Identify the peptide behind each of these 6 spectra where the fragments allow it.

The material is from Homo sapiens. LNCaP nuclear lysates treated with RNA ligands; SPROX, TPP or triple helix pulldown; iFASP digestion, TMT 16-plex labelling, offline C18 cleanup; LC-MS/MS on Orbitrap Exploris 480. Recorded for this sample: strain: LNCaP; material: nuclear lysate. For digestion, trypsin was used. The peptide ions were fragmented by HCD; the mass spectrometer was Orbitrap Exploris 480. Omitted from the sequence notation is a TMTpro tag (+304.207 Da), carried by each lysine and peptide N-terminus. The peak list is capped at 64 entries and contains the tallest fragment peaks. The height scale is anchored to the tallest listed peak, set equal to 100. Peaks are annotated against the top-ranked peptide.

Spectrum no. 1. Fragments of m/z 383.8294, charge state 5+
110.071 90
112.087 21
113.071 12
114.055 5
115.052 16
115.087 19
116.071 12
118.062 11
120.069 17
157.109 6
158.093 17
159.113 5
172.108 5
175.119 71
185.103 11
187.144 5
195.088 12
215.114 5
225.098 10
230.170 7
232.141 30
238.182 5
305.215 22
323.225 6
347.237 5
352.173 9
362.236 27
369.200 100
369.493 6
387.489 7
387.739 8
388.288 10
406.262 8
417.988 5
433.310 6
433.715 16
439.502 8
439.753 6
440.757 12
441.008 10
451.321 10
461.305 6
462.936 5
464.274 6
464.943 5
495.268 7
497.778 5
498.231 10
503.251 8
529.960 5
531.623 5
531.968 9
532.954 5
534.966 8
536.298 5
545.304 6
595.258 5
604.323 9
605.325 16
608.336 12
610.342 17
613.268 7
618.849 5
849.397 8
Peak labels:
175.119  y1
232.141  y2
369.200  y3
185.103  y3²⁺
613.268  y5
433.715  y7²⁺
362.236  b1
461.305  b2
157.109  y1-H2O
158.093  y1-NH3
215.114  y2-NH3
352.173  y3-NH3
595.258  y5-H2O
849.397  y7-NH3
503.251  y8-NH3²⁺
433.310  a2
195.088  internal HG
498.231  internal PRED
110.071  imm(H)
112.087  imm(R-NH3)
305.215  tag ion
ID: GVKRPREDHGR (very high)

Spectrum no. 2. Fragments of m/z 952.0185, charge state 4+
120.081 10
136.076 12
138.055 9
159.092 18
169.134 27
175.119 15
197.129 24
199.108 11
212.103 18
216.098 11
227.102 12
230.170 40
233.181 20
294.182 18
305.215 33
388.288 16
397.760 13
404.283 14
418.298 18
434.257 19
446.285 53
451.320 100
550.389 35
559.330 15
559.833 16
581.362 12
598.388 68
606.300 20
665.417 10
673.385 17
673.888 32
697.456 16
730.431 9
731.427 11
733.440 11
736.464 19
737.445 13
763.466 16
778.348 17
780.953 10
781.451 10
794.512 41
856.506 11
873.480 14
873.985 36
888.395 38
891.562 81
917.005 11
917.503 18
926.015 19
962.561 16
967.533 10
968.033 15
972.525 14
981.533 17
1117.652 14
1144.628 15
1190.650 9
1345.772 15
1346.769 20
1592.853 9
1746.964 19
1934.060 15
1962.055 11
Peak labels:
451.320  y1
550.389  y2
736.464  y3
962.561  y5
418.298  b1
581.362  b2
737.445  b4
763.466  b9²⁺
856.506  b10²⁺
1144.628  b16²⁺
136.076  imm(Y)
159.092  imm(W)
305.215  tag ion
ID: LYVGGLGKEWTTTTGDVVNENPEWVK (high)

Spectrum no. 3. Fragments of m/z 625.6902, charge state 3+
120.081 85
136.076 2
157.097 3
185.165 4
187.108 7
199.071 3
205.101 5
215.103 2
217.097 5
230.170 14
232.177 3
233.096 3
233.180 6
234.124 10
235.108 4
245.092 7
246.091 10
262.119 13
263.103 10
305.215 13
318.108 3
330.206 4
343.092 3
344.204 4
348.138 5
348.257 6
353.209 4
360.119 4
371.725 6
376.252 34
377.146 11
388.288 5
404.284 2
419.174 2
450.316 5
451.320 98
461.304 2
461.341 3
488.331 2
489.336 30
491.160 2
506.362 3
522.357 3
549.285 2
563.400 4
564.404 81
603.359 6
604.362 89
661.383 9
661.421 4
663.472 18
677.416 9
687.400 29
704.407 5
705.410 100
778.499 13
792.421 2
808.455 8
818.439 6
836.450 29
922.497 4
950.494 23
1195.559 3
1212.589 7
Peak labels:
451.320  y1
564.404  y2
663.472  y3
778.499  y4
376.252  b1
489.336  b2
604.362  b3
705.410  b4
836.450  b5
950.494  b6
1212.589  b8
687.400  b4-H2O
818.439  b5-H2O
1195.559  b8-NH3
348.257  a1
461.341  a2
677.416  a4
808.455  a5
922.497  a6
187.108  internal DV-CO
205.101  internal TM-CO
215.103  internal DV
233.096  internal TM
234.124  internal NF-CO
235.108  internal FD-CO
246.091  internal MN
262.119  internal NF
263.103  internal FD
377.146  internal NFD
120.081  imm(F)
305.215  tag ion
ID: ALDTMNFDVIK (very high)

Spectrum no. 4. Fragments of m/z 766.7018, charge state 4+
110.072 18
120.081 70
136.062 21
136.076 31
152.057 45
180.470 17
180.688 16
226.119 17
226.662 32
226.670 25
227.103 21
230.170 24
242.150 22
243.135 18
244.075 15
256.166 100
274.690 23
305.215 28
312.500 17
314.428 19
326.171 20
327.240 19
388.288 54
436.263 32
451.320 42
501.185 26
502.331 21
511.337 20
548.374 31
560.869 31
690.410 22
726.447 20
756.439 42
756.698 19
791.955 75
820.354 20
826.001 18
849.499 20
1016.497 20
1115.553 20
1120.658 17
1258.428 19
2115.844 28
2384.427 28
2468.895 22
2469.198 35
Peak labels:
451.320  y1
548.374  y2
274.690  y2²⁺
436.263  y5²⁺
511.337  b4²⁺
560.869  b5²⁺
756.439  b8²⁺
791.955  b9²⁺
502.331  b4-H2O²⁺
256.166  internal LAA
120.081  imm(F)
305.215  tag ion
ID: GLKNVFDEAILAALEPPEPK (high)

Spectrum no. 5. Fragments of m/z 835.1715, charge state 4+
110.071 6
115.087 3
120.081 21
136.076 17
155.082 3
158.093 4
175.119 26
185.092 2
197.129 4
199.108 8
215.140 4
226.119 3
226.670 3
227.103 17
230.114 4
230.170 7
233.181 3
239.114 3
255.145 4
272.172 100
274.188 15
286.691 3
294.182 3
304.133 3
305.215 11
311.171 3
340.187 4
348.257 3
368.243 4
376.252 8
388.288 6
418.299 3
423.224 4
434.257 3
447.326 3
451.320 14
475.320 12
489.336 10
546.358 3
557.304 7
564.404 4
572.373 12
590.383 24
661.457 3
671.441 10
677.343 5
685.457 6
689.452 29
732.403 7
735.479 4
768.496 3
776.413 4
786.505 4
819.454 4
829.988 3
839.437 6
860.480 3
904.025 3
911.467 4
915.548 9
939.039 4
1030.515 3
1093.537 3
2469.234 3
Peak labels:
175.119  y1
272.172  y2
376.252  b1
489.336  b2
590.383  b3
689.452  b4
786.505  b5
915.548  b6
158.093  y1-NH3
255.145  y2-NH3
572.373  b3-H2O
671.441  b4-H2O
768.496  b5-H2O
348.257  a1
661.457  a4
197.129  internal VP
199.108  internal PE-CO
215.140  internal LT
227.103  internal PE
230.114  internal TQ
340.187  internal PEL
120.081  imm(F)
305.215  tag ion
ID: ALTVPELTQQMFDSKNM(ox)M(ox)AACDPR (low); alternatively ALTVPELTQQM(ox)FDSKNMM(ox)AACDPR (very low); alternatively ALTVPELTQQM(ox)FDSKNM(ox)MAACDPR (very low)
Positional isomers that this scan does not fully resolve.

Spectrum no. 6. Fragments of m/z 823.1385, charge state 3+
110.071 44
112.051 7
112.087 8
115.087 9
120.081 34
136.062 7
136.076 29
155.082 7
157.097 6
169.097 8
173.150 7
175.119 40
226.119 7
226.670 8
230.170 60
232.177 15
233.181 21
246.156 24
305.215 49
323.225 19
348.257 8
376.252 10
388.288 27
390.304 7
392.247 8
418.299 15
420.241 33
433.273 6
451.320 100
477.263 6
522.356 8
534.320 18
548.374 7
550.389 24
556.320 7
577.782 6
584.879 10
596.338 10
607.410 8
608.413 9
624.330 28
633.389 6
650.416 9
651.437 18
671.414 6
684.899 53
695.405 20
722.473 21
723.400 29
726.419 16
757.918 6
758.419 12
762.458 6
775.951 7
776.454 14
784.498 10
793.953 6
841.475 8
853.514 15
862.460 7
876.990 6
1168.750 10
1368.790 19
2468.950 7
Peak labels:
451.320  y1
550.389  y2
651.437  y3
722.473  y4
853.514  y5
418.299  b1
1368.790  b11
684.899  b11²⁺
758.419  b12²⁺
671.414  b3-NH3
784.498  b4-NH3
390.304  a1
112.087  imm(R-NH3)
305.215  tag ion
ID: LNRLPAAGVGDM(ox)VMATVK (high)